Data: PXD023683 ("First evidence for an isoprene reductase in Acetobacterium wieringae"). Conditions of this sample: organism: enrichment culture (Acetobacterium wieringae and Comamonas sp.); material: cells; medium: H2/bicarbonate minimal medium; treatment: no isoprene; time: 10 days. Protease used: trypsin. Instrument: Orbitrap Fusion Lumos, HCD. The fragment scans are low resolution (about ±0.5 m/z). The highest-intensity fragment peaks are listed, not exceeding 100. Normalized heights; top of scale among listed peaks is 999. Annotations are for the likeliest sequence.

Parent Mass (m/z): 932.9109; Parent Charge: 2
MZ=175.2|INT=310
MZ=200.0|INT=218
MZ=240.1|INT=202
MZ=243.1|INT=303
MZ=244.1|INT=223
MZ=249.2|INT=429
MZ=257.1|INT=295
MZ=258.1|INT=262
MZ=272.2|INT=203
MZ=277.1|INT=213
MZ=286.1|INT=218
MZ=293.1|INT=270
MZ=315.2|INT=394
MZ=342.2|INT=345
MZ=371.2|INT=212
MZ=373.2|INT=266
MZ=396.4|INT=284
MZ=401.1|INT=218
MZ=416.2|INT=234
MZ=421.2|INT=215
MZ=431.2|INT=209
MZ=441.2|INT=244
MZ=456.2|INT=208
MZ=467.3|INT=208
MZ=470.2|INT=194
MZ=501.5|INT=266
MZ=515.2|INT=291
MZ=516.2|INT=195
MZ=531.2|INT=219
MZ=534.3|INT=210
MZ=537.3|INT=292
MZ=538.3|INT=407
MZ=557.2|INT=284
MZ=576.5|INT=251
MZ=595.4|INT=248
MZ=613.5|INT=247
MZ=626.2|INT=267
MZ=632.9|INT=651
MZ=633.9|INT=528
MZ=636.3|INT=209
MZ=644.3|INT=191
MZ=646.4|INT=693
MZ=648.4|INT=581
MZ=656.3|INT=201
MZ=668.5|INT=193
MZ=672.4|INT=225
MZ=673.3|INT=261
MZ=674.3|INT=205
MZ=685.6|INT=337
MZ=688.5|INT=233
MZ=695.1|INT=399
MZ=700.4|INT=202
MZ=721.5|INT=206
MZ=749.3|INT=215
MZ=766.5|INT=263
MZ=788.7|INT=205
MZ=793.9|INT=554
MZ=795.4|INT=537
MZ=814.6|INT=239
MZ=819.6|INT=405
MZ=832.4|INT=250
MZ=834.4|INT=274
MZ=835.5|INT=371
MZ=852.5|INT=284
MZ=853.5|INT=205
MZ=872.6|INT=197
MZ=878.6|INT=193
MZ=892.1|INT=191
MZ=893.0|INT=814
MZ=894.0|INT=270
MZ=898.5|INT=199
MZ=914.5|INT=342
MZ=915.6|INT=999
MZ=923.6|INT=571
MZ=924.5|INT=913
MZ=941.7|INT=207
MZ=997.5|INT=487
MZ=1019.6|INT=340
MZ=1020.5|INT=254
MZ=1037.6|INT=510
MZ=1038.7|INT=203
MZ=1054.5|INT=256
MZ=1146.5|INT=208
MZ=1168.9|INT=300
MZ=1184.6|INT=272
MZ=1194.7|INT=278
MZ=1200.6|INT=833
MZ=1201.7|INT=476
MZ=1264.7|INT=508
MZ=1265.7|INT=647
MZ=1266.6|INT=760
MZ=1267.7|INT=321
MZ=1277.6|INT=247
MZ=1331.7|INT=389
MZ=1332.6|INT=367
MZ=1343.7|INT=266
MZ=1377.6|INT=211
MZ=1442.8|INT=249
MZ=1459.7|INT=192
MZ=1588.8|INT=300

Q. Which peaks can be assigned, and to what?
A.
175.2: y1
249.2: a2
272.2: y2-NH3
277.1: b2
534.3: y4 or b4
648.4: y5
795.4: y6
923.6: y7
1037.6: y8
1038.7: y8 isotope
1200.6: y9
1201.7: y9 isotope
1331.7: y10
1332.6: y10 isotope
1459.7: y11
1588.8: y12

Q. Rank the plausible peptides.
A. LYEQMYNQFNNMNR (confidence 0.99)

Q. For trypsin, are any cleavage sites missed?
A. There are none.

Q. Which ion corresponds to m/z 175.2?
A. m/z 175.2 is y1: the last residue (R), charge 1+.

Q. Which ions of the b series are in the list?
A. b2.